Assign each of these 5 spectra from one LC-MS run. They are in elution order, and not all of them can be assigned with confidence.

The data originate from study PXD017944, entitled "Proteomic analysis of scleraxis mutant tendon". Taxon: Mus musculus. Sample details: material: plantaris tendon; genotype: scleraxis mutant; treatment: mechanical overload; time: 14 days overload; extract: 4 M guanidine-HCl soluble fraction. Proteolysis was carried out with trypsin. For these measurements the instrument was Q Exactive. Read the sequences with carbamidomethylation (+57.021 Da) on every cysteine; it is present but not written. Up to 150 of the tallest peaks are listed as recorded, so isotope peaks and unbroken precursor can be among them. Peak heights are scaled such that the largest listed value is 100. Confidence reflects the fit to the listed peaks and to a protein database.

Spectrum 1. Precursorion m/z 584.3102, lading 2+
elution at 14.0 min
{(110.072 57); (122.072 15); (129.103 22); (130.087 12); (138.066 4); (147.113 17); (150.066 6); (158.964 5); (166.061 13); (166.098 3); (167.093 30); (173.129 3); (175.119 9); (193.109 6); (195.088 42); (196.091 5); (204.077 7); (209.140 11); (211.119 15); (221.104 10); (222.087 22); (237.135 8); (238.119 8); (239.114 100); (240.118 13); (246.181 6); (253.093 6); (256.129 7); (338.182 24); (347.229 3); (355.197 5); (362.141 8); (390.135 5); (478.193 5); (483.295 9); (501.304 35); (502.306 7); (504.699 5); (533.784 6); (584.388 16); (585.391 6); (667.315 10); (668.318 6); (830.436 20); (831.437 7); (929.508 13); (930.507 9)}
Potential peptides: {"THVTNNPGTVK": "very strong, 99%"}
Modified residues: none; Formula: C49H82N16O17; Theoretical neutral mass: 1166.6044 Da; Matched intensity: 67%; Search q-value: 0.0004; Protein's organism: Mus musculus; Order taken from the database: T4-N6, P7-G8
Peak labels:
imm(H)	110.072
y1-H2O	129.103
y1-NH3	130.087
y1	147.113
internal-HV-CO	209.140
a2	211.119
b2-H2O	221.104
internal-HV	237.135
internal-PGT-H2O	238.119
b2	239.114
b2 M+1	240.118
y2	246.181
internal-PGT	256.129
b3	338.182
y3	347.229
internal-PGTV	355.197
y5-H2O	483.295
y5	501.304
y5 M+1	502.306
y10++	533.784
b6	667.315
b6 M+1	668.318
y8	830.436
y8 M+1	831.437
y9	929.508
y9 M+1	930.507

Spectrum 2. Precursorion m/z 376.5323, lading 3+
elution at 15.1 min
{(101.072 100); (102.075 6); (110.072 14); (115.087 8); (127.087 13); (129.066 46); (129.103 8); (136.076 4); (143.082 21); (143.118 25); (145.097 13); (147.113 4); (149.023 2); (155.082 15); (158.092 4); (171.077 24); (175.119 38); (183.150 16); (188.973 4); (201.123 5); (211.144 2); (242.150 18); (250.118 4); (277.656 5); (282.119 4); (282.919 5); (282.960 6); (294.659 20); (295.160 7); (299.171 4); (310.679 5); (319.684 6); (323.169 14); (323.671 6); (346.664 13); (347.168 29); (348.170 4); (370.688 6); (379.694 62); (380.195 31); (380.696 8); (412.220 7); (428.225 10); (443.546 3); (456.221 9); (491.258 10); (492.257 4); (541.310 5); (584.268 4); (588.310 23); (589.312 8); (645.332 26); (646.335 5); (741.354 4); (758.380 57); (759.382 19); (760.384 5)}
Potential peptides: {"QPTVGGTGSAPR": "moderate, 75%"}
Peak labels:
a1	101.072
a1 M+1	102.075
y1-NH3	158.092
y1	175.119
y6++	294.659
y6++ M+1	295.160
a3	299.171
y7++	323.169
y7++ M+1	323.671
internal-PTVGG	412.220
y11-H2O++	491.258
y6	588.310
y6 M+1	589.312
y7	645.332
y7 M+1	646.335

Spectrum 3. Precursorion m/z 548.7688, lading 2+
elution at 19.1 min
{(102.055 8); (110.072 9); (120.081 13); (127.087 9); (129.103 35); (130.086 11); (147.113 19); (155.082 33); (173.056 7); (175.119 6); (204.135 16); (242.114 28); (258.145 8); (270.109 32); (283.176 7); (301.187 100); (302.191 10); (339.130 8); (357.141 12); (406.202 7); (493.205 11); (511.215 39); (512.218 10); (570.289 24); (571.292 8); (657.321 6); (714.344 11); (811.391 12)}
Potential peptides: {"DGIPGSPGDPGK": "very strong, 99%"}
Modified residues: none; Formula: C46H73N13O18; Theoretical neutral mass: 1095.5197 Da; Matched intensity: 89%; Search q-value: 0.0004; Protein's organism: Mus musculus; Order taken from the database: D1-G2, P7-D9
Peak labels:
internal-PG-CO	127.087
y1-H2O	129.103
y1-NH3	130.086
y1	147.113
internal-PG	155.082
b2	173.056
y2	204.135
internal-PGS	242.114
a3	258.145
internal-PGD	270.109
y3-H2O	283.176
y3	301.187
y3 M+1	302.191
internal-SPGD	357.141
y9++	406.202
internal-PGSPGD	511.215
internal-PGSPGD M+1	512.218
y6	570.289
y6 M+1	571.292
y7	657.321
y8	714.344
y9	811.391

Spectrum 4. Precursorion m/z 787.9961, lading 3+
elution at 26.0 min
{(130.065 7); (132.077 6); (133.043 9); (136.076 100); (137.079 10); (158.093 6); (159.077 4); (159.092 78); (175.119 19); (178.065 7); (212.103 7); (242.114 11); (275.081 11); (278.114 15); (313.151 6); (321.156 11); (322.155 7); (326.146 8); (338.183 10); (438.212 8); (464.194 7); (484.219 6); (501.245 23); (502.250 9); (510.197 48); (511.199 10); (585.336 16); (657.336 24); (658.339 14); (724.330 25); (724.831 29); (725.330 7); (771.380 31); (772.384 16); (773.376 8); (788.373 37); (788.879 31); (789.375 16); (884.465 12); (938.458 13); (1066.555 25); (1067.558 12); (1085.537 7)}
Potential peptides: {"GGYWYNCCTDSNLNGVYYR": "very strong, 99%"}
Modified residues: only the fixed ones; Formula: C103H140N28O33S2; Theoretical neutral mass: 2360.9579 Da; Matched intensity: 55%; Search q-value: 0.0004; Protein's organism: Mus musculus; Order taken from the database: G1-Y3, Y5-D10, S11-N12, G15-V16
Peak labels:
imm(C(cam))	133.043
imm(Y)	136.076
imm(Y) M+1	137.079
y1-NH3	158.093
imm(W)	159.092
y1	175.119
internal-NC	275.081
b3	278.114
y2-NH3	321.156
y2	338.183
b4	464.194
y3-NH3	484.219
y3	501.245
y3 M+1	502.250
y5	657.336
y5 M+1	658.339
y6	771.380
y6 M+1	772.384
y7	884.465
y9	1085.537

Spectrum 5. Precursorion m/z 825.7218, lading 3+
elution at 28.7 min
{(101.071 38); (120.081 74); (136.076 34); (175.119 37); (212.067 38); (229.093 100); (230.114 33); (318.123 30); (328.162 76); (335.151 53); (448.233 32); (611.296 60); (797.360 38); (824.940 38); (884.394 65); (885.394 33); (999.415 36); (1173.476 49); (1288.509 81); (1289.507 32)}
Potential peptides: {"NNVATLVFTQVDSSDSGEYICR": "very strong, 99%"}
Modified residues: only the fixed ones; Formula: C104H163N29O39S; Theoretical neutral mass: 2474.1384 Da; Matched intensity: 96%; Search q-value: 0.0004; Protein's organism: Mus musculus; Order taken from the database: A4-V11, G17-E18
Peak labels:
imm(Q)	101.071
imm(F)	120.081
imm(Y)	136.076
y1	175.119
b2-NH3	212.067
b2	229.093
internal-TQ	230.114
y2-NH3	318.123
b3	328.162
y2	335.151
y3	448.233
y4	611.296
y6	797.360
y7	884.394
y7 M+1	885.394
y8	999.415
y10	1173.476
y11	1288.509
y11 M+1	1289.507